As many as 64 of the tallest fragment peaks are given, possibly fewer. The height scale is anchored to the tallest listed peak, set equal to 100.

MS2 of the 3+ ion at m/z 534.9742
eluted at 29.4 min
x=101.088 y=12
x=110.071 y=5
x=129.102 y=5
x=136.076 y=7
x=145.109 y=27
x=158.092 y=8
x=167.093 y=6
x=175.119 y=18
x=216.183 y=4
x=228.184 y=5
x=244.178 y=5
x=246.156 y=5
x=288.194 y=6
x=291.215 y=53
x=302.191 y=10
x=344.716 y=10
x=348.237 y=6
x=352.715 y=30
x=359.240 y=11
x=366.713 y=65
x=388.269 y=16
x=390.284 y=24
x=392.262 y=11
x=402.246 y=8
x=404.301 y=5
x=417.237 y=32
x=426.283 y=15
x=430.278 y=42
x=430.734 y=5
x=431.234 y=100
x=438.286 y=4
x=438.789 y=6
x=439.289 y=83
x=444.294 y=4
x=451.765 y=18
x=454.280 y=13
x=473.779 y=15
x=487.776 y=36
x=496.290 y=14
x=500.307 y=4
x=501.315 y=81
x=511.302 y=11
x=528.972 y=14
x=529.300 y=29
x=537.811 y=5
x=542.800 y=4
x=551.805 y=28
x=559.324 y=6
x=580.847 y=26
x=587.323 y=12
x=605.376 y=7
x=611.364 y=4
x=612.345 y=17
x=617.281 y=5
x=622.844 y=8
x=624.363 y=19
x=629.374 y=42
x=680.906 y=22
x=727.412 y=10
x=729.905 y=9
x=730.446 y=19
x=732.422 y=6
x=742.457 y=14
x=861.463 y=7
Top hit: (+144.10)-K(+144.10)E(+57.02)EELQAALAR
Est. probability: 75%
Lower-ranked matches: (+144.10)-K(+144.10)EE(+57.02)ELQAALAR (confidence 15%)
Neutral mass: 1601.901 Da
Ions assigned for the first candidate:
b(4)++	431.234
y(5)	501.315
b(3)++	366.713
y(4)	430.278
y(6)	629.374
b(5)++	487.776
precursor-NH3+++	529.300
b(6)++	551.805
cleaved tag	145.109
y(1)	175.119
y(6)-NH3	612.345
y(7)	742.457
precursor-H2O+++	528.972
b(7)++	587.323
y(3)	359.240
b(2)++	302.191
b(8)++	622.844
y(1)-NH3	158.092
b(4)	861.463
b(3)	732.422
y(2)	246.156
b(6)-H2O++	542.800

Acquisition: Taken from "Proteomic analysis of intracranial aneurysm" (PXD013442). Species of origin: Homo sapiens. Conditions of this sample: material: brain vessel tissue; groups in itraq mix: control and three intracranial aneurysm subgroups (pooled). Protein digestion was performed with trypsin. The spectra come from LTQ Orbitrap, and fragmentation was by HCD.